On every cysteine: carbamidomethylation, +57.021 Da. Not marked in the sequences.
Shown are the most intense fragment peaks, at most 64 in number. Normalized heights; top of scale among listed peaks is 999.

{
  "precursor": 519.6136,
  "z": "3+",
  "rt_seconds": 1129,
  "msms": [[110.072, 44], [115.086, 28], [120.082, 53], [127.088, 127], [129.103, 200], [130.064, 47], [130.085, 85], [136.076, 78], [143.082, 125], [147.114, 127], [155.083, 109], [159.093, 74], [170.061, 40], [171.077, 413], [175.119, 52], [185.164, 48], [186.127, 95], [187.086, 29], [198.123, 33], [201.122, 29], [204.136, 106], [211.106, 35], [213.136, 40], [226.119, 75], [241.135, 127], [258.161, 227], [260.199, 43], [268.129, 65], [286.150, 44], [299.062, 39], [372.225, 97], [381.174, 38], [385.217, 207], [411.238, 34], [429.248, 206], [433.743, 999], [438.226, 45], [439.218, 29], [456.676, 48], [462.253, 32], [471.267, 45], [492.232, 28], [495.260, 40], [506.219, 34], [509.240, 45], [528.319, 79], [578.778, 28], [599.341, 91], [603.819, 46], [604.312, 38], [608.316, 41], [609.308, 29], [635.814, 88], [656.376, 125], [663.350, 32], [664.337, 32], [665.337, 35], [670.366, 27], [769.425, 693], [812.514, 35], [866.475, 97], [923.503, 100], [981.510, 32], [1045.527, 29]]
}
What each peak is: 175.12 is y1 +R; 1045.53 is y11; 769.43 is b7; 385.22 is b7²⁺; 866.48 is b8 +P; 433.74 is b8²⁺; 923.50 is b9 +G; 462.25 is b9²⁺; 495.26 is b4-NH3
Putative IDs:
* [Acetyl]-MLKPSGLPGSSSPTR (0.60)

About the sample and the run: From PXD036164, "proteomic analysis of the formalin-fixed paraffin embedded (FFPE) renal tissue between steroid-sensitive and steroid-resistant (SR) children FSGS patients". The specimen is from Homo sapiens. Experimental condition: material: kidney biopsy, formalin-fixed paraffin-embedded; clinical group: focal segmental glomerulosclerosis (children). Protein digestion was performed with trypsin. Fragmentation was carried out by HCD, with Q Exactive HF as the instrument.